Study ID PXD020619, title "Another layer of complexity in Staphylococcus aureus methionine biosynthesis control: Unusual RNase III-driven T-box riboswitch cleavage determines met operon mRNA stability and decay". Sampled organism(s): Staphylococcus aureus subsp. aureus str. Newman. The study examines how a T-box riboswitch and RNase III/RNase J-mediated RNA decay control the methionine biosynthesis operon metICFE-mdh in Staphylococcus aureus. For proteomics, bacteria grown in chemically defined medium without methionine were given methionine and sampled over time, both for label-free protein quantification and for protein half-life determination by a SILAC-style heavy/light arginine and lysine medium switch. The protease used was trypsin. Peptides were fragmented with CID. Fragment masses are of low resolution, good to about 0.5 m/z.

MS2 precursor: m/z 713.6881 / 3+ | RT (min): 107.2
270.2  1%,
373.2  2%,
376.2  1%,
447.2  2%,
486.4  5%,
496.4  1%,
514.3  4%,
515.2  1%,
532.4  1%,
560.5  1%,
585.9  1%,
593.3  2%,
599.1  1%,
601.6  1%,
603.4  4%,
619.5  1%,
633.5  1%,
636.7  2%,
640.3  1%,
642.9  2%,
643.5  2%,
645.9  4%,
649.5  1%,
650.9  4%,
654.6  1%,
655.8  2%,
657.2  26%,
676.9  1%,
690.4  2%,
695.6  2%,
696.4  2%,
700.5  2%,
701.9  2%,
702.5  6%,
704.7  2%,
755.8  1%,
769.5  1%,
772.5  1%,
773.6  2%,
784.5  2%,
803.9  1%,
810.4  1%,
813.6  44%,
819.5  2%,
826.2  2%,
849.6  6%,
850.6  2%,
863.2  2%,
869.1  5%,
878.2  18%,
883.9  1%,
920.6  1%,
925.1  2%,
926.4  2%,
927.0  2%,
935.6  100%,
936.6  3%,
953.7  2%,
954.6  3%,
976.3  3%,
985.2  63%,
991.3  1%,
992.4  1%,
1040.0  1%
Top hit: GLVDEPEDVK(+8.01)EAFVTESMK(+8.01) 99%
Mods: a heavy SILAC label on K10 and a heavy SILAC label on K19 | Molecular formula: C80[13C]12H147N17[15N]4O34S | Theoretical neutral mass: 2138.0424 Da | Mass error: +0.0 ppm | Intensity explained: 78% | Backbone bonds with an ion: 8 of 18 | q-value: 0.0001 | Protein: Peptidase M16 family protein (NWMN_1188, A0A0H3K8A8) | Protein's organism: Staphylococcus aureus | Neutral mass: 2138.042 Da
Explained peaks:
ion	m/z
a5	486.4
b5	514.3
b5 13C	515.2
y5	603.4
b12(2+)	645.9
y17(3+)	657.2
y6	702.5
y14(2+)	813.6
y7	849.6
y7 13C	850.6
y15-H2O(2+)	869.1
y15(2+)	878.2
y16(2+)	935.6
b9	954.6
y17(2+)	985.2